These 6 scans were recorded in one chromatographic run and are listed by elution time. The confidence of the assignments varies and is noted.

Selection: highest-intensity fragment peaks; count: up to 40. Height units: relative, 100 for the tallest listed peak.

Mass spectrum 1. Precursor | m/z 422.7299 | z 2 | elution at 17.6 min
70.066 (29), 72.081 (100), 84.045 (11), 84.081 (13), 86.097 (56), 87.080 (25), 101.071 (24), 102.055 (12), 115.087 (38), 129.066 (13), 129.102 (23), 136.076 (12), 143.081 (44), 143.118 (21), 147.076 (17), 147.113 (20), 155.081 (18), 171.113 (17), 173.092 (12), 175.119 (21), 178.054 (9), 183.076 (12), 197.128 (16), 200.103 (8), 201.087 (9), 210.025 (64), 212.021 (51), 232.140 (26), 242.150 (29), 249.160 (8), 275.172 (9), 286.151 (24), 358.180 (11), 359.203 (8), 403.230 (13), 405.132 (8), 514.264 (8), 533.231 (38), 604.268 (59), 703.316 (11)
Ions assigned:
84.045	imm(E-H2O)
84.081	imm(K-NH3)
86.097	imm(L/I)
101.071	imm(Q)
102.055	a1
129.066	y1-H2O
147.076	y1
173.092	a2
183.076	b2-H2O
201.087	b2
275.172	y2
403.230	y3
514.264	y4-NH3
Possible sequences:
  EALQQKQ, very high, 98%
PTMs: none
Monoisotopic mass: 843.4450 Da
Species: Homo sapiens
Neutral mass: 843.445 Da

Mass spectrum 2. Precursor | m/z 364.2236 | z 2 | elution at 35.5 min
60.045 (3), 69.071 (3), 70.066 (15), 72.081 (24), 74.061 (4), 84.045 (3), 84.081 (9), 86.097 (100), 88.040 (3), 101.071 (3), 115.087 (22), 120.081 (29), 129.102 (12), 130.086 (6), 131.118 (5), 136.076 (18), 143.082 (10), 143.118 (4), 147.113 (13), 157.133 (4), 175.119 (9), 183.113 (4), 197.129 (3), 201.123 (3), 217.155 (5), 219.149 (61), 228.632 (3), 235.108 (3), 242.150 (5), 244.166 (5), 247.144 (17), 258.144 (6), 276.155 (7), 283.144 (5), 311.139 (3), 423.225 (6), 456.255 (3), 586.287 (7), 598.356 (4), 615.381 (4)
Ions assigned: no assignments
Possible sequences: unassigned
Neutral mass: 726.433 Da

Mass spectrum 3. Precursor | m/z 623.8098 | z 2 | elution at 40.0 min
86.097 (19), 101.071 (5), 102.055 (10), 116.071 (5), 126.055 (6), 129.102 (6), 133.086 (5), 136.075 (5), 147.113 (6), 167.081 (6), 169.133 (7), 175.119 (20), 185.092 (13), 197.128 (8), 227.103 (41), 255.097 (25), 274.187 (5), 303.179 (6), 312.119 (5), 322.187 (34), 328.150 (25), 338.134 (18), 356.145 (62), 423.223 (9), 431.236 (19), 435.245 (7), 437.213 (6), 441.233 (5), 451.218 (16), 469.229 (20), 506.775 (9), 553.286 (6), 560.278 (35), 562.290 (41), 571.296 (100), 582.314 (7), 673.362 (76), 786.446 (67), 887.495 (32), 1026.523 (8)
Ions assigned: no assignments
Possible sequences: no reliable match
Neutral mass: 1245.605 Da

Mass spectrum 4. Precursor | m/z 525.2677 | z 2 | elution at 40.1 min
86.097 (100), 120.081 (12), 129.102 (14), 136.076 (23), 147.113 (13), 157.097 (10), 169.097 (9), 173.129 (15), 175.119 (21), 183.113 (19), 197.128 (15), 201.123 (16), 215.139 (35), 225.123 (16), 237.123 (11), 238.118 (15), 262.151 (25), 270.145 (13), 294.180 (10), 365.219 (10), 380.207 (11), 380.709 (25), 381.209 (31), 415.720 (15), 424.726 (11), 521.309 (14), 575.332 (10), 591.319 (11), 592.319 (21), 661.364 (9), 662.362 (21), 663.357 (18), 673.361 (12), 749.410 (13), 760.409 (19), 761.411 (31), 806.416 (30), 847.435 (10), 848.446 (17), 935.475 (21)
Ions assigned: no assignments
Possible sequences: no confident match
Neutral mass: 1048.521 Da

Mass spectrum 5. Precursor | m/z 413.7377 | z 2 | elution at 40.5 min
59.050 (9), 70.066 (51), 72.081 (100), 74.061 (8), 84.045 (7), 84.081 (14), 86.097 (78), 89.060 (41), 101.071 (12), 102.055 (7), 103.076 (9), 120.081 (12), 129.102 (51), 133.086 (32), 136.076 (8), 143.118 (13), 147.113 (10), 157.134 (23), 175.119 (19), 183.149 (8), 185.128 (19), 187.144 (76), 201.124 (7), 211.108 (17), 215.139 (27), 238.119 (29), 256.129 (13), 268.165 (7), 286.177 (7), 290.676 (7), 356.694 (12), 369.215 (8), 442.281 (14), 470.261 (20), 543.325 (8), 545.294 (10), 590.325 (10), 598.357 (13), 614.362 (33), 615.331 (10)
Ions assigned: no assignments
Possible sequences: none found
Neutral mass: 825.461 Da

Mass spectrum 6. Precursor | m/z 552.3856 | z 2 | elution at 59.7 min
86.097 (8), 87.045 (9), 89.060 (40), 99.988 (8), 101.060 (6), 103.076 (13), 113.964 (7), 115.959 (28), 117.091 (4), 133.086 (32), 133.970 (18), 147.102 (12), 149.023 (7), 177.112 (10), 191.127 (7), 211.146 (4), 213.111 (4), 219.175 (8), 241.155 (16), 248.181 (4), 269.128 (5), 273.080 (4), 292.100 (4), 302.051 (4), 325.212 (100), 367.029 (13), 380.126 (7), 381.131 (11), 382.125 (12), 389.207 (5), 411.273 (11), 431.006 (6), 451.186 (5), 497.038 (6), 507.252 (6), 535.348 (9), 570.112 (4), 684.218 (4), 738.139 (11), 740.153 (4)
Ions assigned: no assignments
Possible sequences: no peptide assigned
Neutral mass: 1102.757 Da

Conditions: The biological source of the sample is Homo sapiens. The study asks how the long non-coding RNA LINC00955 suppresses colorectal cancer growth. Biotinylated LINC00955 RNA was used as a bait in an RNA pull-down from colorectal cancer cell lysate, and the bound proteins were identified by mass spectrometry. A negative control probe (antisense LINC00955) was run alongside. Peptides were produced with trypsin as the protease. Acquisition: HCD on Q Exactive HF.